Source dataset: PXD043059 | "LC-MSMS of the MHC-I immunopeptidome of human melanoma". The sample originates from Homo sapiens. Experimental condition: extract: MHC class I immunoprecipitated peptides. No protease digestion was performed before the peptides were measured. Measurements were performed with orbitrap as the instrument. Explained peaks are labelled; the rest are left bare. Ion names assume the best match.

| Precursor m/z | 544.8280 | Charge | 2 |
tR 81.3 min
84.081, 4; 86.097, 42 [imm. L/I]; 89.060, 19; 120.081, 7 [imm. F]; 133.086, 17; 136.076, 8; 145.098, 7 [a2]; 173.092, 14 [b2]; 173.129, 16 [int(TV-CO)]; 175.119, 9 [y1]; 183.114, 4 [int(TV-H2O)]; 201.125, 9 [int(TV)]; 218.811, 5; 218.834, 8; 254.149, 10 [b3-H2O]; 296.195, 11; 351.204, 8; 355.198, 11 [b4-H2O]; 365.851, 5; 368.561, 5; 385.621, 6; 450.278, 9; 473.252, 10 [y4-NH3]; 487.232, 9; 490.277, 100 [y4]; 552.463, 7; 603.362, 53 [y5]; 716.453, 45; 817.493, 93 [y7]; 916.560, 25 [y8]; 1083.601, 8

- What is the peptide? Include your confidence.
  ATVTLIPAFR
Confidence in the match: 99%

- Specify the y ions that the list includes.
  y1, y4, y5, y7 and y8.

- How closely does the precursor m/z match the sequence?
  Compared with the calculated m/z (544.8268), the error amounts to +2.3 ppm.

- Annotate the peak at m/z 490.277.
  The ion at m/z 490.277 is y4, corresponding to the last 4 residues (PAFR), charge 1+.

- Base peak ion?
  m/z 490.277: y4, the last 4 residues (PAFR), charge 1+.